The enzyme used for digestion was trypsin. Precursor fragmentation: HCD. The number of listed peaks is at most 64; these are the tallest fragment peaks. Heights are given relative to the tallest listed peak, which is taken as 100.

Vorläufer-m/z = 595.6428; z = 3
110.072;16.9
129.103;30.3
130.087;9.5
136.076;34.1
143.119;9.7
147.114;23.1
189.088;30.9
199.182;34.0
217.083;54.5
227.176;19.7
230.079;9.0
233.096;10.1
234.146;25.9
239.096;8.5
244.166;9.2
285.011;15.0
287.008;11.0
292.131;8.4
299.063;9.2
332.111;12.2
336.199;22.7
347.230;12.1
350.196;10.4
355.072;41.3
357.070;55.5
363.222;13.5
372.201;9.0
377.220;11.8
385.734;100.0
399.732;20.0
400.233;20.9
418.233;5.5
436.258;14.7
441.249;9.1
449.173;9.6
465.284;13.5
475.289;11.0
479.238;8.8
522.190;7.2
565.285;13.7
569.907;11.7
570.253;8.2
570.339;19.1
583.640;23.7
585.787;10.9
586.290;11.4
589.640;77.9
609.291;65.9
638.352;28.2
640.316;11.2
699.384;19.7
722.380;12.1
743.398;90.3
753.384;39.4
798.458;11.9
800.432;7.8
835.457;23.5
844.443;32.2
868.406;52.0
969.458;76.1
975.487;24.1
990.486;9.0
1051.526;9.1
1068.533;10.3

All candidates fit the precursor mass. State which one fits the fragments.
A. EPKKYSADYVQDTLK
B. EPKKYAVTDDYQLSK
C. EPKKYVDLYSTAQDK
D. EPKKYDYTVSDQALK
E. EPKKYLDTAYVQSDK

(B)

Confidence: 99%
Assigned peaks: y1 = 147.114, y2 = 234.146, y3 = 347.230, y4 = 475.289, y5 = 638.352, y6 = 753.384, y7 = 868.406, y8 = 969.458, y9 = 1068.533, y1-H2O = 129.103, y1-NH3 = 130.087, b4-H2O = 465.284, b6-H2O = 699.384, b6-H2O++ = 350.196, b7-H2O = 798.458, b7-H2O++ = 399.732, b10-H2O++ = 565.285, precursor-H2O+++ = 589.640, TDD internal = 332.111, immonium Y = 136.076